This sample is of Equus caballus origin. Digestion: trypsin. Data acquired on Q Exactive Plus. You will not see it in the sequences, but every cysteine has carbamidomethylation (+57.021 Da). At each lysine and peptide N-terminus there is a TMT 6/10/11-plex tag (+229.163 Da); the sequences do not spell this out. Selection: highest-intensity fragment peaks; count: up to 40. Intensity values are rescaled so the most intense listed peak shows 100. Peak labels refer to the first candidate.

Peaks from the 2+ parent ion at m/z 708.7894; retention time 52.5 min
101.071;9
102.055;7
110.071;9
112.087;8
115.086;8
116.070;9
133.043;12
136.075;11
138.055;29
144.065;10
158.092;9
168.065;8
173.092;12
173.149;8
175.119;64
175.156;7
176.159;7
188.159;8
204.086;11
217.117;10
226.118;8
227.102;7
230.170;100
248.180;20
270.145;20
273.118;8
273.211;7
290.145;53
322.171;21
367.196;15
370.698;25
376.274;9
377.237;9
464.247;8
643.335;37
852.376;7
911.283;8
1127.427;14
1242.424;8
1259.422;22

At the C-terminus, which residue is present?
Arginine (R).

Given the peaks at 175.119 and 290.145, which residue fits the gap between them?
The gap comes to 115.026. The residue that fits is aspartate (D), residue mass 115.027.

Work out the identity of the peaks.
ion	m/z
y1	175.12
y2	290.15
y7	911.28
b1	377.24
b5	852.38
b7	1127.43
y1-NH3	158.09
y2-NH3	273.12
Imm-E	102.06
Imm-R-NH3	112.09
Imm-C(cam)	133.04
tag ion	230.17

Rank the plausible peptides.
FEGCECDDR, high